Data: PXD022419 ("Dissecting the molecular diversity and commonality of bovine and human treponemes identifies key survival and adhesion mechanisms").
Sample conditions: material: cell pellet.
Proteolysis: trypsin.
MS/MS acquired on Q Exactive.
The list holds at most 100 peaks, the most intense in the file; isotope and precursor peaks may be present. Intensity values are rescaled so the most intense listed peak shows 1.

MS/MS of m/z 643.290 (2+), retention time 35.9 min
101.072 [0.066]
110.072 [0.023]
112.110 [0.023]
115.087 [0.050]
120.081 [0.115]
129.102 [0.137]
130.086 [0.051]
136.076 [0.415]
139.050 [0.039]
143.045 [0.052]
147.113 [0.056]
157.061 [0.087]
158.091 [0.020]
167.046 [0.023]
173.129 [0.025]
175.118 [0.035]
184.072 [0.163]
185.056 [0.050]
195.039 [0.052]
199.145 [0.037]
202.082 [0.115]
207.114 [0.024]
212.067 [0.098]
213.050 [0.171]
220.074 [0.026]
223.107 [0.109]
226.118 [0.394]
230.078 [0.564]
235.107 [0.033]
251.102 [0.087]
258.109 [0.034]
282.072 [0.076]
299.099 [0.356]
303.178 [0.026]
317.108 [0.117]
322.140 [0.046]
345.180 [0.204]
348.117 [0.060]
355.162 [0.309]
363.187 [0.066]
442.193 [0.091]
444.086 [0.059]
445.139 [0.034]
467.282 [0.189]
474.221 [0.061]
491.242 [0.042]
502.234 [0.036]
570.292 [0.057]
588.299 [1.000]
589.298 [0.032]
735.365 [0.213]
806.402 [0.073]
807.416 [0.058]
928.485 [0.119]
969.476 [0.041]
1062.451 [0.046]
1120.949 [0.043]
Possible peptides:
- NDSYAFPQESK (0.99)
Modified residues: none
Elemental formula: C56H80N14O21
Theoretical neutral mass: 1284.5622 Da
Bond coverage: 8 of 10
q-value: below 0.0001
Observed mass: 1284.565 Da
Stretches of unproven order: N1-D2, E9-S10
Fragment matches: 101.072 (Imm-Q), 120.081 (Imm-F), 129.102 (y1-H2O), 130.086 (y1-NH3), 136.076 (Imm-Y), 147.113 (y1), 202.082 (a2), 207.114 (YA-CO internal), 212.067 (b2-H2O), 213.050 (b2-NH3), 223.107 (SY-CO internal), 226.118 (PQ internal), 230.078 (b2), 235.107 (YA internal), 251.102 (SY internal), 258.109 (QE internal), 299.099 (b3-H2O), 317.108 (b3), 322.140 (SYA internal), 345.180 (y3-H2O), 355.162 (PQE internal), 363.187 (y3), 442.193 (PQES internal), 474.221 (y4-NH3), 491.242 (y4), 570.292 (y5-H2O), 588.299 (y5), 589.298 (y5 isotope), 735.365 (y6), 806.402 (y7), 969.476 (y8)